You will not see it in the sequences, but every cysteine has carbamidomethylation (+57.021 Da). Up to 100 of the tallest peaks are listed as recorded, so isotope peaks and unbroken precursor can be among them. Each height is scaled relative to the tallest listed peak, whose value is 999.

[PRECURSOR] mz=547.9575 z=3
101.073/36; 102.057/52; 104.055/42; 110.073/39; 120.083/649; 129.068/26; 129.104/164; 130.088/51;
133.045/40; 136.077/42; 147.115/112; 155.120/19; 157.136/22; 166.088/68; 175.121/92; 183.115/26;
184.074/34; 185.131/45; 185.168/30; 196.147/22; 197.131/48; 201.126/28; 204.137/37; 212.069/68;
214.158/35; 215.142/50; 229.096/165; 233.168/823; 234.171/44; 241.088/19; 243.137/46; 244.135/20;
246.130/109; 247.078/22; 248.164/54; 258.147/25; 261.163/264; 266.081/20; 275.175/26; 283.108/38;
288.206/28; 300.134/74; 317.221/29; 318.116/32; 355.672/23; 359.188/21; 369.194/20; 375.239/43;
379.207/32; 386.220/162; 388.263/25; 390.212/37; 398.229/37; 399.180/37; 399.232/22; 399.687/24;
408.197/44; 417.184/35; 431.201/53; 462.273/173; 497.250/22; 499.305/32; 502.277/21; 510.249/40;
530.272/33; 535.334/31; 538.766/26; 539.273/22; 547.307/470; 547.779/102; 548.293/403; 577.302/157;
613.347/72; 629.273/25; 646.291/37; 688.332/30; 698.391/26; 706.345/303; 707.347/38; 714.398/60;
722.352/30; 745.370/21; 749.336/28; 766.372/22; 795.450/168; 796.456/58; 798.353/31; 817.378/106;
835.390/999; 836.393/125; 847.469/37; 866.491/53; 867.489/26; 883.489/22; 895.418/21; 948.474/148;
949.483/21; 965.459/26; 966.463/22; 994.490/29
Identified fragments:
175.121	y1 +R
386.220	y3 +PN
499.305	y4 +L
613.347	y5 +N
714.398	y6 +T
408.197	b7^2+
369.194	y3-17
355.672	b6-18^2+
798.353	b7-17
101.073	a1
214.158	a2
110.073	immonium H
136.077	immonium Y
Assignment: QIAYHDSLTNLPNR
Assignment confidence: 90%
Modified residues: none
Elemental formula: C71H112N22O23
Precursor error: +14.4 ppm
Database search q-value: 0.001
Order not shown by the fragments: Q1-S7, P12-N13
Apparently also in the isolation window: CLDKEVEQQMMTK, charge 3, m/z 547.26; its peaks: y1 147.115, y2 248.164, y3 379.207, y4 510.249, b5 646.291, b6 745.370, y6 766.372, y7 895.418

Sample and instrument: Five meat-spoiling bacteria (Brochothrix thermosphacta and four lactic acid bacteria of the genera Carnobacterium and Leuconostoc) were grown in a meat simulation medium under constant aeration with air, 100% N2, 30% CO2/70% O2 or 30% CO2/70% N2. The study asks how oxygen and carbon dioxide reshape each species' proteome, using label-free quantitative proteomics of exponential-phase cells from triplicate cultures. Conditions of this sample: material: bacterial cells; medium: meat simulation medium; time: exponential growth phase. Proteolysis was carried out with trypsin. How were the spectra acquired? On Q Exactive HF-X, using HCD.